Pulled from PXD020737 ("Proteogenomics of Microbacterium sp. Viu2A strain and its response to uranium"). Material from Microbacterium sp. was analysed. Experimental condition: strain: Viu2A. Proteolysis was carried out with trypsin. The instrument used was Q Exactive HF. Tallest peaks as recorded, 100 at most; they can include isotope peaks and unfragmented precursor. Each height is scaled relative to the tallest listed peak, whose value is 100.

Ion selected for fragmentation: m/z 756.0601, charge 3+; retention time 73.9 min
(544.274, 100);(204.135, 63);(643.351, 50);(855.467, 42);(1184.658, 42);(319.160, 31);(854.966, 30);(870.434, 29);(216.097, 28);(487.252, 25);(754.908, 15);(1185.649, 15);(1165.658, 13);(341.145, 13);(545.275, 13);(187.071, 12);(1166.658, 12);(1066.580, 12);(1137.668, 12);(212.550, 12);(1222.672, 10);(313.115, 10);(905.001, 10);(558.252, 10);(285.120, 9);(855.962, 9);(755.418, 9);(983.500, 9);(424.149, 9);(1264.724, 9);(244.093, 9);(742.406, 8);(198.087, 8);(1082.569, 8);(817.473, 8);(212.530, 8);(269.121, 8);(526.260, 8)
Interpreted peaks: y_2 +GK at 204.14 | y_3 +D at 319.16 | y_5 +PA at 487.25 | y_6 +G at 544.27 | y_7 +V at 643.35 | y_8 +V at 742.41 | y_17 2+ at 854.97 | b_2 +AN[+0.9840] at 187.07 | b_3 +G at 244.09 | b_6 +SQV at 558.25 | y_6-H2O at 526.26 | b_4-H2O at 313.12 | a_3 at 216.10 | int(GPAD) at 341.15 | y_6 M+1 at 545.28 | y_17 2+ M+1 at 855.47 | y_17 2+ M+2 at 855.96
Possible peptides: {"AN[+0.9840]GSQVTVGVRPEDIVVGPADGK": "high, 90%"}
Formula: C96H160N28O35 | Calculated mass: 2265.1601 Da | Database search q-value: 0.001 | Precursor neutral mass: 2265.158 Da